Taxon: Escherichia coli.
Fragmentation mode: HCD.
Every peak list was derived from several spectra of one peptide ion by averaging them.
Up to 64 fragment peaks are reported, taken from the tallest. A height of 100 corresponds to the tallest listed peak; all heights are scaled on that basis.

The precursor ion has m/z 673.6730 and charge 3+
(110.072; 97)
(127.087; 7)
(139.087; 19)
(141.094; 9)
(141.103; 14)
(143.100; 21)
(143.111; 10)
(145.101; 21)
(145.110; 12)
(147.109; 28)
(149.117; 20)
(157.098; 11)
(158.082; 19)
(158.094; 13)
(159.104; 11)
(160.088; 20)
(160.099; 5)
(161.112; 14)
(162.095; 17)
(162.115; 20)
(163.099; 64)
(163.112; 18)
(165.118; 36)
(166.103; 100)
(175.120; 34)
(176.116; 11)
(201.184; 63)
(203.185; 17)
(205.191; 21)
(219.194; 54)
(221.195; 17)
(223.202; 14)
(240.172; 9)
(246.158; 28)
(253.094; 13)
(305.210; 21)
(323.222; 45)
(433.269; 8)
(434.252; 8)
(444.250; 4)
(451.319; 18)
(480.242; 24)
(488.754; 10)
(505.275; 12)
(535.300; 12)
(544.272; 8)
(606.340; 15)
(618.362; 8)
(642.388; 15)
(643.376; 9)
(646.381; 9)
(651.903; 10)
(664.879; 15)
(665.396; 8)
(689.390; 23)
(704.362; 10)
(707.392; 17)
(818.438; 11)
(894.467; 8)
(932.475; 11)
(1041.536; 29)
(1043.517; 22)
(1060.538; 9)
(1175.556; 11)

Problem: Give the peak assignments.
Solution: 110.072 H immonium, 158.094 y1-NH3, 175.120 y1, 246.158 y2, 305.210 cleaved tag, 480.242 b6++, 505.275 y5, 535.300 b2, 544.272 b7++, 606.340 b3, 618.362 y6, 689.390 y7, 707.392 b4, 818.438 y8, 932.475 y9, 1043.517 y10-NH3, 1060.538 y10, 1175.556 y11

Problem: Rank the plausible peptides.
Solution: [iTRAQ8plex]-TEATHDQNEALTTGAR (almost certain, 99%)